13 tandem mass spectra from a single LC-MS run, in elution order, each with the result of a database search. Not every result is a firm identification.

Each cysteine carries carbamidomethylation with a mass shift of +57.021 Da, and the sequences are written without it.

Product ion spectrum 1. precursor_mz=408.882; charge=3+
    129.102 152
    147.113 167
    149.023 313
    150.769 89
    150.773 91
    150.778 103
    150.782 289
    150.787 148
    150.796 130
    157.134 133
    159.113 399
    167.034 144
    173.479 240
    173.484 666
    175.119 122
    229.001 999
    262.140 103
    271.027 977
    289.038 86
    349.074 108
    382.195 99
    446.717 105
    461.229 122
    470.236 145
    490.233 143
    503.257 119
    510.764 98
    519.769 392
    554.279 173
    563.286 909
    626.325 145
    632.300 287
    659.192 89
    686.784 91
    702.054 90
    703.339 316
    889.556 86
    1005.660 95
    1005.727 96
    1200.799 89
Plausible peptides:
* VSVGRPEHTDK | 99%
Fragment matches:
y1	147.113
y2	262.140
y8 2+	470.236
y9 2+	519.769
y10 2+	563.286
y1-H2O	129.102
y8-H2O 2+	461.229
y9-H2O 2+	510.764
y10-H2O 2+	554.279
a2	159.113

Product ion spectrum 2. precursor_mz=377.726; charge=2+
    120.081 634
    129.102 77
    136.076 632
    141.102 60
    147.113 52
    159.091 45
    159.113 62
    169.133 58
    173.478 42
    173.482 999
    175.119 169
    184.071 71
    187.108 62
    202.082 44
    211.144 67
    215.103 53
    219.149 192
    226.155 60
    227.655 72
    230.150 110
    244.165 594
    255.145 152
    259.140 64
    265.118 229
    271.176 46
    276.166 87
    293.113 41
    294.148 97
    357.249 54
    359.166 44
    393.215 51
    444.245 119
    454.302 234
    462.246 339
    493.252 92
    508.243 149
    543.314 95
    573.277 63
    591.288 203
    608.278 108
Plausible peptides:
* GGSVPLPK | 99%
Fragment matches:
y1	147.113
y2	244.165
y3	357.249
y4	454.302
y4 2+	227.655
b3	202.082
y1-H2O	129.102
y2-H2O	226.155
b3-H2O	184.071

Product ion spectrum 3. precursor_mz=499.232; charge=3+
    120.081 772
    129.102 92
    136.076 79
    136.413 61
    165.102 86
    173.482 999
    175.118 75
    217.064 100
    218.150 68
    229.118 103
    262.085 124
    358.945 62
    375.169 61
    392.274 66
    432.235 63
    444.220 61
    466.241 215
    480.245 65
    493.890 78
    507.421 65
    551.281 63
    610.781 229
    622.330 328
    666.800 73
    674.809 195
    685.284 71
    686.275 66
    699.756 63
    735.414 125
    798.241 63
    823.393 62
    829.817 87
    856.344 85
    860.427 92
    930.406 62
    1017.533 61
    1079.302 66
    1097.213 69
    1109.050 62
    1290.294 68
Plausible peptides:
* FQRPGEDDADFAK | 99%
Fragment matches:
y2	218.150
y4	480.245
y5	551.281
y11 2+	610.781
y12 2+	674.809
b3	432.235
y1-H2O	129.102
imm. F	120.081
Probably mixed in: M[Oxidation]NLGVGAYR, charge 2, m/z 498.75; its peaks: y1 175.118, b2 262.085, b3 375.169, y4 466.241, y6 622.330, y7 735.414

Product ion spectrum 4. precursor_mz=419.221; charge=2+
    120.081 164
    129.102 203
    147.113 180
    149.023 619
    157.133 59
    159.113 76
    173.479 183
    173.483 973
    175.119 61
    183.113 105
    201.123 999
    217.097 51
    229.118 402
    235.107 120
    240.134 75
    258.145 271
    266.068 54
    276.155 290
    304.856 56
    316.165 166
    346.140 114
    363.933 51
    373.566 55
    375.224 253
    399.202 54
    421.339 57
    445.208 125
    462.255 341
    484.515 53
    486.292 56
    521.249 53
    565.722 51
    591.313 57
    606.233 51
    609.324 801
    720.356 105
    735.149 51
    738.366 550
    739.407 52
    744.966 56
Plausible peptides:
* VEFSVEK | 99%
Fragment matches:
y1	147.113
y2	276.155
y3	375.224
y4	462.255
y5	609.324
y6	738.366
b2	229.118
y1-H2O	129.102
y2-H2O	258.145
y5-H2O	591.313
y6-H2O	720.356
b4-H2O	445.208
a2	201.123
internal FS-H2O	217.097
internal FS	235.107
imm. F	120.081

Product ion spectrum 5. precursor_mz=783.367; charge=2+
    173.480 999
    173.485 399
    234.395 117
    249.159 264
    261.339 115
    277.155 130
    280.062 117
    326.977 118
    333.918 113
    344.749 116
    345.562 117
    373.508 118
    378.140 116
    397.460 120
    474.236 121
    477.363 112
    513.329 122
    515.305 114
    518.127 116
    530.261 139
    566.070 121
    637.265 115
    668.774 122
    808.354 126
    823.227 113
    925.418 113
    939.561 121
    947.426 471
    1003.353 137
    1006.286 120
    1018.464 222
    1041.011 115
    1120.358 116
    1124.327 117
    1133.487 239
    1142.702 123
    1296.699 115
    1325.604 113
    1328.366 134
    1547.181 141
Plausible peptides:
* LYGVDAPESAQQCK | 90%
Fragment matches:
y8	947.426
y9	1018.464
y10	1133.487
b2	277.155
b5-H2O	530.261
a2	249.159

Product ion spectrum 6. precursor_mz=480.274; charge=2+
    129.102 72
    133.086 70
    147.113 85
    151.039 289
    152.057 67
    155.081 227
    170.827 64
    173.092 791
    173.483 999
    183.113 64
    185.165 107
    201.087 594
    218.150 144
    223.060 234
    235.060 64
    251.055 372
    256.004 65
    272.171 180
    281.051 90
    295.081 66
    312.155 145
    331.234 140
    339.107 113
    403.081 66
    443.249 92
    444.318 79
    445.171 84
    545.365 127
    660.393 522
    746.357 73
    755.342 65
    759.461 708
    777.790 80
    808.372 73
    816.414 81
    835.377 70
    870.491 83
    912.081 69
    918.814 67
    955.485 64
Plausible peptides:
* AEVDTLLAK | 99%
Fragment matches:
y1	147.113
y2	218.150
y3	331.234
y4	444.318
y5	545.365
y6	660.393
y7	759.461
b2	201.087
y1-H2O	129.102
y8-H2O	870.491
a2	173.092
internal DTLL	443.249

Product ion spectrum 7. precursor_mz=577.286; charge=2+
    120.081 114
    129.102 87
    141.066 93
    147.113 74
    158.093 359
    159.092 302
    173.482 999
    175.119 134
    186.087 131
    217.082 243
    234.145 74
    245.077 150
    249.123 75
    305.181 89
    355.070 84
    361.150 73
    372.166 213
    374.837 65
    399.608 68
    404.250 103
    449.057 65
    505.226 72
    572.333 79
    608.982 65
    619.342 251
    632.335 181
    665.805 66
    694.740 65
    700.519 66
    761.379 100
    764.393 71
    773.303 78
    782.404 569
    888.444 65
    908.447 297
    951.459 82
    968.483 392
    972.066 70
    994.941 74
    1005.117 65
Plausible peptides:
* NAWYNTVASK | 99%
Fragment matches:
y1	147.113
y2	234.145
y3	305.181
y4	404.250
y6	619.342
y7	782.404
y8	968.483
b2	186.087
b3	372.166
y1-H2O	129.102
y7-H2O	764.393
y8-NH3	951.459
a2	158.093
imm. W	159.092

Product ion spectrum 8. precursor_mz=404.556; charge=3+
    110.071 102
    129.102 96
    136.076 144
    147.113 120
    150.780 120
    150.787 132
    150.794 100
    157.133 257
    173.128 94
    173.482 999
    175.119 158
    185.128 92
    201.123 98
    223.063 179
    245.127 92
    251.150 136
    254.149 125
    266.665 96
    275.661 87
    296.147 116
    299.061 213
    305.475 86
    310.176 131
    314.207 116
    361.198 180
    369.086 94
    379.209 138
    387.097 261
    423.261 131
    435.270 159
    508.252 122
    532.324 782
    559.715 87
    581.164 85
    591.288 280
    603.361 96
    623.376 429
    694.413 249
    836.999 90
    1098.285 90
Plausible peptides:
* HLQETAPFLR | 99%
Fragment matches:
y1	175.119
y3	435.270
y4	532.324
y4 2+	266.665
y5	603.361
b2	251.150
b3	379.209
b4	508.252
b3-H2O	361.198
b5-H2O	591.288
b5-H2O 2+	296.147
imm. H	110.071

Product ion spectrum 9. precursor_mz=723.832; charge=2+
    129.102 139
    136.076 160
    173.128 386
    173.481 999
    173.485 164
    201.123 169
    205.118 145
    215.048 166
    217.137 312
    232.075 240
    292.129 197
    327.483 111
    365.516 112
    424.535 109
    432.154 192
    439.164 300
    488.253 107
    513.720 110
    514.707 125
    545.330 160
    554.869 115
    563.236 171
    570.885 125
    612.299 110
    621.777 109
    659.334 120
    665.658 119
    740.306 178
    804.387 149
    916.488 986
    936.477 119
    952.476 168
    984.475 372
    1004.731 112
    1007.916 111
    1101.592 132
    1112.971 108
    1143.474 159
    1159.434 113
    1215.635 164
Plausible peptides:
* YQM[Oxidation]PGFSSGTAVVS | 90%
Fragment matches:
y2	205.118
b2	292.129
b3	439.164
b6	740.306
b11	1143.474
imm. Y	136.076

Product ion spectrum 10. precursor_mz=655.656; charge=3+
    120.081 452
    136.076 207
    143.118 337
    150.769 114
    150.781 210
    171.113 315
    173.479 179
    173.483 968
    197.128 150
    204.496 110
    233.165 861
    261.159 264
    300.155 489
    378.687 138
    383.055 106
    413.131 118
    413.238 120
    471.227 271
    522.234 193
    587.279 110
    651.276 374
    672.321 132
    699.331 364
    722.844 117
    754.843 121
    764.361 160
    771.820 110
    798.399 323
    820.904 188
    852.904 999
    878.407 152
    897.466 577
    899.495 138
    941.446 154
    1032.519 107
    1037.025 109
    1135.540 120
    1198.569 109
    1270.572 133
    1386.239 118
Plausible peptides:
* FLPVTHASYANLEEM[Oxidation]AR | 90%
Fragment matches:
y4	522.234
y5	651.276
y6	764.361
y7	878.407
y11	1270.572
y13 2+	754.843
y15 2+	852.904
b2	261.159
y5-CH4SO	587.279
y10-CH4SO	1135.540
y13-CH4SO 2+	722.844
y15-CH4SO 2+	820.904
a2	233.165
imm. F	120.081
imm. Y	136.076

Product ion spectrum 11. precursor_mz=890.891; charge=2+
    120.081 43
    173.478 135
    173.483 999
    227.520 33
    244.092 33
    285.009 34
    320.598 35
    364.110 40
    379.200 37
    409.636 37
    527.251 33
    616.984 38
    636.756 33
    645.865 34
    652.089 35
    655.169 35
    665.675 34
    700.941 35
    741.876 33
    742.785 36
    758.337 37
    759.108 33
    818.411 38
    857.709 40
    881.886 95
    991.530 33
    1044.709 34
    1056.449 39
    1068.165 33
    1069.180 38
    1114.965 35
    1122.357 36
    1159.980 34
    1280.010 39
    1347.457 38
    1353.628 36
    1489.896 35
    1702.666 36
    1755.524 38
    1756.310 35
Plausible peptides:
* QDFEFEQVEYSTMK | 60%
Fragment matches:
y3	379.200
y6	758.337
b2	244.092
precursor-H2O 2+	881.886
imm. F	120.081

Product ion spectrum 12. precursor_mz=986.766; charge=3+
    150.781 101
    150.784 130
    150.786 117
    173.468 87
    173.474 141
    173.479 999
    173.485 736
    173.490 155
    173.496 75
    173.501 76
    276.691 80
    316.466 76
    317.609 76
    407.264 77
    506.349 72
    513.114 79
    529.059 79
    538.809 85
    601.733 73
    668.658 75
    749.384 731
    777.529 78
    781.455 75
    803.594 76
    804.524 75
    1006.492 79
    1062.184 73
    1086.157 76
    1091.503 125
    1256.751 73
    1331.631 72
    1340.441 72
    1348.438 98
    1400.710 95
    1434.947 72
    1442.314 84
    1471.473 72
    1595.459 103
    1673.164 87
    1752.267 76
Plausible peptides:
* GSGGGDDDEEAGGEDLPPLVECDAAADIVK | 60%
Fragment matches:
y10	1091.503
y13	1400.710
y14 2+	749.384
b15	1348.438

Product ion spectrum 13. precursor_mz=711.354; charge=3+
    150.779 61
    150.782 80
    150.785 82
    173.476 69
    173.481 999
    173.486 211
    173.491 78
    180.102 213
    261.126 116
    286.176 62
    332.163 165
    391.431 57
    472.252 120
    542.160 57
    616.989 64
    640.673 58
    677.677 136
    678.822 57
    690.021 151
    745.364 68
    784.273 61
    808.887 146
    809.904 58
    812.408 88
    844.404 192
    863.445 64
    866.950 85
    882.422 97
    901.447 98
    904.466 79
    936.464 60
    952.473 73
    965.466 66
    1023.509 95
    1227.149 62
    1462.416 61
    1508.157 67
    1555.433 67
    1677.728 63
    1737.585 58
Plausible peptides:
* LM[Oxidation]ALAGAQALFM[Oxidation]HCLPAER | 90%
Fragment matches:
y4	472.252
y6	745.364
y7	882.422
y14 2+	808.887
y15 2+	844.404
y17 2+	936.464
b2	261.126
b3	332.163
y8-CH4SO	965.466
y15-CH4SO 2+	812.408
y17-CH4SO 2+	904.466
precursor-CH4SO 3+	690.021

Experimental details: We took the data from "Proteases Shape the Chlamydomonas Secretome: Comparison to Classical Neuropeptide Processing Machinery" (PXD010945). Origin (species): Chlamydomonas reinhardtii. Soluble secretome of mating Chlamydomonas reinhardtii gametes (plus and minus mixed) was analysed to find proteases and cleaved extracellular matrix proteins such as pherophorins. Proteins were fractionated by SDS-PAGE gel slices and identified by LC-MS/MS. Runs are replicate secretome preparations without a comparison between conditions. Proteins were cut into peptides with trypsin. Fragmentation was carried out by HCD, with Orbitrap Fusion as the instrument.